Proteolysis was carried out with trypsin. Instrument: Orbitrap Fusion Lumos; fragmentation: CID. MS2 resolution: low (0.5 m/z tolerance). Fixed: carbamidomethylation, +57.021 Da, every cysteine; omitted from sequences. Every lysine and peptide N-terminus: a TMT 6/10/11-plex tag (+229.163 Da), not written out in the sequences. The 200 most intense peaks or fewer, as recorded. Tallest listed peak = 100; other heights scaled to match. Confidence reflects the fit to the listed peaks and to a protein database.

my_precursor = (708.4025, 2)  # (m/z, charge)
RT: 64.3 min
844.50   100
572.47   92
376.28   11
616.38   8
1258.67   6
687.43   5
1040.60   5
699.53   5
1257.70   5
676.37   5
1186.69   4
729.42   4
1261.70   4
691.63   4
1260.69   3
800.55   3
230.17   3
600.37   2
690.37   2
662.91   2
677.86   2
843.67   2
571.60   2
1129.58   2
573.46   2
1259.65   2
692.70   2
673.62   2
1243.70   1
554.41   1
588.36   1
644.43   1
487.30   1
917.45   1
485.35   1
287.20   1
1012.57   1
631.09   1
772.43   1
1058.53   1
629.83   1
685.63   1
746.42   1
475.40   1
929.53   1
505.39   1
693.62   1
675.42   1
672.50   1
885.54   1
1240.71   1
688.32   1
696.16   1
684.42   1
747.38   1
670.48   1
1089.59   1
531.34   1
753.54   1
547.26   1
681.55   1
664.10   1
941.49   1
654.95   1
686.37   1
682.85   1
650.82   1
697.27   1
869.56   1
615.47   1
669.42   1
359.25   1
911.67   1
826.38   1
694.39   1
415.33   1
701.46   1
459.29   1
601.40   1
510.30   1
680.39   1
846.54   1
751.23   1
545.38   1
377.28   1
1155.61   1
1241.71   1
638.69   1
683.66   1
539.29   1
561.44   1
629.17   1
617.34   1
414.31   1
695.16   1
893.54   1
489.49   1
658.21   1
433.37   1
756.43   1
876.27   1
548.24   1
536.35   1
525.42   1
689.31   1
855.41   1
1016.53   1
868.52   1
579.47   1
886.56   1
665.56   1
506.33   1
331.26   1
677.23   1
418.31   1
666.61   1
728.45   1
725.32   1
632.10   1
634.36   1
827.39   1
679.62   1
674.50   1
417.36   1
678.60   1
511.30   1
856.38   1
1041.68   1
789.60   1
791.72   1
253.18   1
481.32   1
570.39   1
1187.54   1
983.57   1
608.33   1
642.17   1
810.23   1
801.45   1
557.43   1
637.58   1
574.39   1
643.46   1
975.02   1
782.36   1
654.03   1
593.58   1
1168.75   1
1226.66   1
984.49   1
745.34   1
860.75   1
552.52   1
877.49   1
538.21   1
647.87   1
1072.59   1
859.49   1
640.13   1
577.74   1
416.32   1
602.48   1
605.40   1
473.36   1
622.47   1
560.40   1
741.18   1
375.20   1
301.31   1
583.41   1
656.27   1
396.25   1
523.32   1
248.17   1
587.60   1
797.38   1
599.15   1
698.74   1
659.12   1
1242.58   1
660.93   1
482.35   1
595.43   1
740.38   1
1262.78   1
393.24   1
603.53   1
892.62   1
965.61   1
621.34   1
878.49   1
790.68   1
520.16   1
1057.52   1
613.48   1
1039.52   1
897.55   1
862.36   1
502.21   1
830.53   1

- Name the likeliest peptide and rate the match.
  1) PCEIDPVK (0.99)

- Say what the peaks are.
  y1 +K at 376.28; y3 +PV at 572.47; y4 +D at 687.43; y5 +I at 800.55; b3 +PCE at 616.38; b4 +I at 729.42; b5 +D at 844.50; b7 +PV at 1040.60; precursor-H2O 2+ at 699.53; y1 isotope at 377.28; y3 isotope at 573.46; b3 isotope at 617.34; y4 isotope at 688.32; y5 isotope at 801.45; b7 isotope at 1041.68